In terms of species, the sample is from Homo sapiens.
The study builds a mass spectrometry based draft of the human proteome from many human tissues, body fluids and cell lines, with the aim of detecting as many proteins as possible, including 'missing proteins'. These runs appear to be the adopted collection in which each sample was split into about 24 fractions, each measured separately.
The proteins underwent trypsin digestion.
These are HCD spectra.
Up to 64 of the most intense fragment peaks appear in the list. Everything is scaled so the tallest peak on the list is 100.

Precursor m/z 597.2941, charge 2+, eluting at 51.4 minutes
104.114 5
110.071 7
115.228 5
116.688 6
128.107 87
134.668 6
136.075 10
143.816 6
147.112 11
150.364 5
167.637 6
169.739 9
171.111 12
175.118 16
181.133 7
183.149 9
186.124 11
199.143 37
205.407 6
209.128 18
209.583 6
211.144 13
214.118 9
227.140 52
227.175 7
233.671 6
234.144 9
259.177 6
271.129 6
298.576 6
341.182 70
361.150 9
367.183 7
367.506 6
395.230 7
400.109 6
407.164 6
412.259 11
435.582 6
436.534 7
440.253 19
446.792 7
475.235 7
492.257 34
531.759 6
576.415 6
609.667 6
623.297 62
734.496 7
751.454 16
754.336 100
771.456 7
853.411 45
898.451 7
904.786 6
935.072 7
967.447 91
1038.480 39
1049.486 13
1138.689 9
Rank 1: [+42.0106]-LANVMMGPYR
Reliability: very high
PTMs: acetylation on the N-terminus | Chemical formula: C52H84N14O14S2 | Calculated mass: 1192.5733 Da | Precursor error: +0.3 ppm | Source protein: Vinculin (VCL, P18206) | Organism: Homo sapiens | Order not fixed by the main ion series: G7-Y9
Ions assigned:
a1 128.11
Y immonium 136.08
y1 175.12
internal-NV-28 186.12
a2 199.14
b2-18 209.13
internal-NV 214.12
b2 227.14
b3 341.18
b4 440.25
y4-17 475.24
y4 492.26
y5 623.30
y6 754.34
y7 853.41
y8 967.45
y9 1038.48